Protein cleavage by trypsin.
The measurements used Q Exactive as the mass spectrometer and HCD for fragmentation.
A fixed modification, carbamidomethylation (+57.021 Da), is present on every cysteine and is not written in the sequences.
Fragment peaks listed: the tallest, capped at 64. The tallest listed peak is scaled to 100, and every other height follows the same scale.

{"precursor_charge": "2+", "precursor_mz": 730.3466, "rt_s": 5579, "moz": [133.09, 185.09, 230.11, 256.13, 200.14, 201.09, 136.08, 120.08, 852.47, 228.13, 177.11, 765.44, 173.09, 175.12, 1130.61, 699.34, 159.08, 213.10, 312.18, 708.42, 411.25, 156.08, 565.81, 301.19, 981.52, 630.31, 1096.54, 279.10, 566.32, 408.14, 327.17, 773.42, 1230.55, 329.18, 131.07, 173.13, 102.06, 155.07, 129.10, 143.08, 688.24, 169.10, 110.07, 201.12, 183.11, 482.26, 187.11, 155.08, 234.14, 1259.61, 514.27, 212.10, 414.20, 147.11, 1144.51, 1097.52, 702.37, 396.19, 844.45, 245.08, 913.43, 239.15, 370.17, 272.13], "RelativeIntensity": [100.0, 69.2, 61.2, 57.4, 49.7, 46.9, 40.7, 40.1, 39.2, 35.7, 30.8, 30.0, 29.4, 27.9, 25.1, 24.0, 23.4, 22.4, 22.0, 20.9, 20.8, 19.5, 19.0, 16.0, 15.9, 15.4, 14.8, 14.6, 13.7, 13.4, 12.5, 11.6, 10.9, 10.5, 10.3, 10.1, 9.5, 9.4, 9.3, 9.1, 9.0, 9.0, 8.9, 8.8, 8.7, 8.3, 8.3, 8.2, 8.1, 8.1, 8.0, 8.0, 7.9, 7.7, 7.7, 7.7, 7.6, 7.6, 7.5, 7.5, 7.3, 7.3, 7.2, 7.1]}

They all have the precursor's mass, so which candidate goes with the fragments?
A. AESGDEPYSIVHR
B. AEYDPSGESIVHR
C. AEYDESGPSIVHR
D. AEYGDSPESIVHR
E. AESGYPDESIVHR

(C)
Matched b and y ions by option: 6 for A, 8 for B, 11 for C, 7 for D and 6 for E.

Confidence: secure, 99%
Interpreted peaks: 102.06 Imm-E; 110.07 Imm-H; 136.08 Imm-Y; 173.09 a2; 175.12 y1; 201.09 b2; 312.18 y2; 408.14 internal EYD; 411.25 y3; 482.26 y9-18^2+; 630.31 y11^2+; 708.42 y6; 765.44 y7; 852.47 y8; 981.52 y9; 1096.54 y10; 1259.61 y11